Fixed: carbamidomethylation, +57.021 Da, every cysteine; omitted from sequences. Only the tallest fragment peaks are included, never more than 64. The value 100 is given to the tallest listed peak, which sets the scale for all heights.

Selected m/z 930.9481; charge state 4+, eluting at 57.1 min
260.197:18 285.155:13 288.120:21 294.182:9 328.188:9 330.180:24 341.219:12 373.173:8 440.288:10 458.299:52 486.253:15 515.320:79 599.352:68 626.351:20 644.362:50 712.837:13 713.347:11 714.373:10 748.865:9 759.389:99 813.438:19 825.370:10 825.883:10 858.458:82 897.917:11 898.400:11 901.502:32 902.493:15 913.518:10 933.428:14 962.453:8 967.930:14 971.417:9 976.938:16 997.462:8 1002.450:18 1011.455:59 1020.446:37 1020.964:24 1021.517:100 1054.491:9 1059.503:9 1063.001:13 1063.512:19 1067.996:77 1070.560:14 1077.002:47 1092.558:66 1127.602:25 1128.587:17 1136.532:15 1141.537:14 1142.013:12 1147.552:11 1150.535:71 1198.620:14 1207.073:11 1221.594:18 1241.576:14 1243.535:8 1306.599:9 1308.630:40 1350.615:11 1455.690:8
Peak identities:
- y2, 260.20
- y4, 458.30
- y5, 515.32
- y6, 644.36
- y7, 759.39
- y8, 858.46
- y9, 1021.52
- y10, 1092.56
- y11, 1221.59
- y12, 1308.63
- b3, 328.19
- b5, 486.25
- b14, 1455.69
- b17^2, 897.92
- b18^2, 933.43
- b19^2, 976.94
- b20^2, 1020.45
- b21^2, 1077.00
- b22^2, 1150.54
- b23^2, 1207.07
- b26^2, 1350.62
- y4-H2O, 440.29
- y6-H2O, 626.35
- b19-H2O^2, 967.93
- b20-H2O^2, 1011.46
- b21-H2O^2, 1068.00
- b22-H2O^2, 1141.54
- b22-NH3^2, 1142.01
- b24-H2O^2, 1241.58
- b25-NH3^2, 1306.60
- int SEA, 288.12
Best candidate: VLDSAIANAAHNYDHSDASSLFISEAYVDEGPTLK [0.99]
Modified residues: none; Formula: C163H246N42O58; Intensity explained: 69%; Bonds covered: 19 of 34; Order not shown by the fragments: V1-D3, S4-A5, I6-D14, H15-D17, P32-T33, L34-K35

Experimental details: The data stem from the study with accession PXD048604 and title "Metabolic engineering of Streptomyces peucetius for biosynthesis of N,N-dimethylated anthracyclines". Sample from Streptomyces peucetius subsp. caesius. Protease: trypsin. Spectra were acquired by HCD fragmentation; the instrument was Q Exactive HF.